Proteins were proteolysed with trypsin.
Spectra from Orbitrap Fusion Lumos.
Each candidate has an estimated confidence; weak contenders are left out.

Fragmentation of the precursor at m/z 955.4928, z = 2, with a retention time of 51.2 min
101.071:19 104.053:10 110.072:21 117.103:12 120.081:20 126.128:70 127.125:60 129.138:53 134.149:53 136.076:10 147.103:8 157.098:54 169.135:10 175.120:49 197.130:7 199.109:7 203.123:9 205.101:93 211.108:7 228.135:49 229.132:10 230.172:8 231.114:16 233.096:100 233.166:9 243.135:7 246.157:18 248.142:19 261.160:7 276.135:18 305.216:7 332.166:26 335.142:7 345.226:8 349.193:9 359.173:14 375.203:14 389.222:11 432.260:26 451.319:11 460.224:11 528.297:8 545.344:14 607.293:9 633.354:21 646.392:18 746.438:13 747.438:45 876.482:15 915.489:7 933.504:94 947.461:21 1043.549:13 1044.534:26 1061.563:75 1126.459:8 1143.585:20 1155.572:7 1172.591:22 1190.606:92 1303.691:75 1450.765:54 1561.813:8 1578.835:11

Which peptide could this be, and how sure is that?
TMVQFLEQGETTLSVAR 0.99

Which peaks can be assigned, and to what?
imm(Q) = 101.071; imm(M) = 104.053; imm(F) = 120.081; y1 = 175.120; a2 = 205.101; int(VQ) = 228.135; y2-NH3 = 229.132; b2 = 233.096; int(FL-CO) = 233.166; int(LE) = 243.135; y2 = 246.157; int(QF-CO) = 248.142; int(FL) = 261.160; int(QF) = 276.135; b3 = 332.166; y3 = 345.226; int(MVQ) = 359.173; int(VQF) = 375.203; int(QFL) = 389.222; y4 = 432.260; b4 = 460.224; y5 = 545.344; b5 = 607.293; y6 = 646.392; y7 = 747.438; y8 = 876.482; y9-H2O = 915.489; y9 = 933.504; y10-H2O = 1043.549; y10-NH3 = 1044.534; y10 = 1061.563; y11-H2O = 1172.591; y11 = 1190.606; y12 = 1303.691; y13 = 1450.765

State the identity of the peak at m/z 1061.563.
The signal at m/z 1061.563 is annotated y10: the last 10 residues (QGETTLSVAR), charge 1+.

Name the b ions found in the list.
b2, b3, b4 and b5.